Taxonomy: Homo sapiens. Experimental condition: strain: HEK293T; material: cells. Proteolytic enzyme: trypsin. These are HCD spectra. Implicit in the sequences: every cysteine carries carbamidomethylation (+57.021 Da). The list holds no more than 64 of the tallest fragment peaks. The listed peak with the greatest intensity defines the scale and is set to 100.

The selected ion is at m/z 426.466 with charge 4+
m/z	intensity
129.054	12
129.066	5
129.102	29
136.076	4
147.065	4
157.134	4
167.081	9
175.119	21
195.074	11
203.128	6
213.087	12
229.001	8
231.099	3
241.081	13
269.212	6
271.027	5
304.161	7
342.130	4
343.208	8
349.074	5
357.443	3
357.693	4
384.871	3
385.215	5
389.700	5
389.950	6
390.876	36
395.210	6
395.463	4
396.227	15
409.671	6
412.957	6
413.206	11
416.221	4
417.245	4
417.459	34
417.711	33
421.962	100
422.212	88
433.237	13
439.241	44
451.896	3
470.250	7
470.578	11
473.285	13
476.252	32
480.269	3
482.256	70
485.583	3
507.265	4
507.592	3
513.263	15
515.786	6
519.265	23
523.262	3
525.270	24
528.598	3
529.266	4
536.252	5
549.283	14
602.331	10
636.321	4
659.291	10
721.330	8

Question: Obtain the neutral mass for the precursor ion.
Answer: The calculation (m/z − 1.00728) × 4 returns 1701.835 Da.

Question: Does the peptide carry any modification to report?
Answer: No, none.

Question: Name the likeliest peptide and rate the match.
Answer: {"EEEERAKREELER": "firm, 99%"}

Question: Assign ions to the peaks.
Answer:
175.119,y1
304.161,y2
417.245,y3
416.221,y6²⁺
480.269,y7²⁺
515.786,y8²⁺
396.227,y9³⁺
439.241,y10³⁺
482.256,y11³⁺
525.270,y12³⁺
529.266,y4-NH3
241.081,b2-H2O
231.099,a2
421.962,precursor-H2O⁴⁺
422.212,precursor-NH3⁴⁺

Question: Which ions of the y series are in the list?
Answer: y1, y2, y3, y6, y7, y8, y9, y10, y11 and y12.

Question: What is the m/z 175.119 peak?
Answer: mz=175.119; ion=y1; description=the last residue (R), charge 1+

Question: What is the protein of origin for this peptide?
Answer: Arginine and glutamate-rich protein 1 (ARGLU1, Q9NWB6), residues 191 to 203.